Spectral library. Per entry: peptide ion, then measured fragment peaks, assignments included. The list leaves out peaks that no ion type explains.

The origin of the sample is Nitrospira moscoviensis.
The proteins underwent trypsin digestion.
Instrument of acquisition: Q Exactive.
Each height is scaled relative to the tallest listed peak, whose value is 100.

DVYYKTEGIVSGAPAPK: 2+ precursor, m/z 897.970
129.103 65 y1-H2O
130.086 3 y1-NH3
136.076 99 Y immonium
141.102 4 AP-CO internal
147.113 12 y1
169.097 8 AP internal
187.108 24 a2
215.103 36 b2
226.155 24 y2-H2O
244.166 100 y2
288.121 4 TEG internal
292.166 23 YK internal
299.141 16 YY-CO internal
315.170 3 VSGA internal
315.205 7 y3
327.136 6 YY internal
359.192 3 KTE internal
378.167 46 b3
401.204 4 TEGI internal
412.257 60 y4
483.295 8 y5
540.316 9 y6
541.230 4 b4
627.346 23 y7
627.860 4 y13++
726.423 14 y8
770.375 3 b6
839.500 4 y9
1025.567 18 y11
1051.508 3 b9-H2O
1126.615 36 y12
1254.708 13 y13
Match probability: 99%

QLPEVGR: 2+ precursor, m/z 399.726
70.066 45 P immonium
72.081 26 V immonium
84.045 9 E-H2O immonium
86.097 100 L/I immonium
101.071 14 a1
102.055 10 E immonium
112.087 11 R-NH3 immonium
158.092 9 y1-NH3
175.118 28 y1
214.154 30 a2
224.139 10 b2-H2O
227.101 11 PE internal
232.140 6 y2
242.149 9 b2
279.155 22 y5++
331.206 16 y3
460.250 11 y4
557.302 45 y5
Match probability: 95%

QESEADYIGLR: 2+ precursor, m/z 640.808
101.071 56 a1
102.055 70 E immonium
112.086 26 R-NH3 immonium
136.075 40 Y immonium
175.118 100 y1
199.071 35 ES-H2O internal
217.081 64 ES internal
230.112 49 a2
240.097 57 b2-H2O
241.079 32 b2-NH3
345.222 48 y3
458.303 37 y4
621.367 72 y5
631.802 55 precursor-H2O++
736.393 55 y6
807.421 82 y7
1023.496 83 y9
Match probability: 99%